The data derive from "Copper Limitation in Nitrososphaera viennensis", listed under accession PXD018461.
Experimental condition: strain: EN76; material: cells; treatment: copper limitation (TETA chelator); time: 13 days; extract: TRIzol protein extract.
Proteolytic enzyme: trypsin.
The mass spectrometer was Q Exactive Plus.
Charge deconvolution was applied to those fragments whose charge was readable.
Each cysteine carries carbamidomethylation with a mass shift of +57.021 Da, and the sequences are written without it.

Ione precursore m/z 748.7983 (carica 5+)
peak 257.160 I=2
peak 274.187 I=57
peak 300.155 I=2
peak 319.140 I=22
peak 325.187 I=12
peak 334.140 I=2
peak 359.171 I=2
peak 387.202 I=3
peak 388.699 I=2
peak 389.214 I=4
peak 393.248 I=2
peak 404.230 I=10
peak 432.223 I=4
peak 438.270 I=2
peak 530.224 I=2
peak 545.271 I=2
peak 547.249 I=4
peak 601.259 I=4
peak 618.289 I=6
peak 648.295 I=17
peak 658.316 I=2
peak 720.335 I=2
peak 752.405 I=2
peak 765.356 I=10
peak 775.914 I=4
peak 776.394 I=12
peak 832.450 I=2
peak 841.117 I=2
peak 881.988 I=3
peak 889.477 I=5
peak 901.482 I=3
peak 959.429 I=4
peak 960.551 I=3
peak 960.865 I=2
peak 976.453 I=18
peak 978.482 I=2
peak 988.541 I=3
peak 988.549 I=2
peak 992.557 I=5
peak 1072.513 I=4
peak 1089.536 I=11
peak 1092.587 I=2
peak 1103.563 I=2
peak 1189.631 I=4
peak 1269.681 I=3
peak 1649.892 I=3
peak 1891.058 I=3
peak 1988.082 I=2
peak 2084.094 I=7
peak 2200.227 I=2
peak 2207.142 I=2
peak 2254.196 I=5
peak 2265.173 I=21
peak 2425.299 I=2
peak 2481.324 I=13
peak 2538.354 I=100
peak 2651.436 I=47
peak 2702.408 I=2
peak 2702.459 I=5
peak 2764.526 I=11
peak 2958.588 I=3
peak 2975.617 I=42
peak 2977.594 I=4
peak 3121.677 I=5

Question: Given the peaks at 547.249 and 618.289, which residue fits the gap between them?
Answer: The difference is 71.040, which corresponds to alanine (A), residue mass 71.037.

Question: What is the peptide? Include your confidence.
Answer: FGNIDAFPNLLGGGLAVKEEREPLVDVIKGSDDVR, near certain, 99%

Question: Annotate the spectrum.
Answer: 257.16 = y2-NH3, 274.19 = y2, 300.16 = internal IDA, 319.14 = b3, 325.19 = internal PNL, 334.14 = internal DAF, 359.17 = internal FPN, 388.70 = y7 2+, 389.21 = y3, 404.23 = a4, 432.22 = b4, 438.27 = internal PNLL, 530.22 = b5-NH3, 547.25 = b5, 601.26 = b6-NH3, 618.29 = b6, 648.30 = y6, 765.36 = b7, 776.39 = y7, 889.48 = y8, 959.43 = b9-NH3, 976.45 = b9, 988.54 = y9, 1072.51 = b10-NH3, 1089.54 = b10, 1103.56 = y10, 1269.68 = b24 2+, 2084.09 = y18, 2254.20 = y20, 2481.32 = y23, 2538.35 = b24, 2651.44 = y25, 2764.53 = y26, 2958.59 = y28-NH3, 2975.62 = y28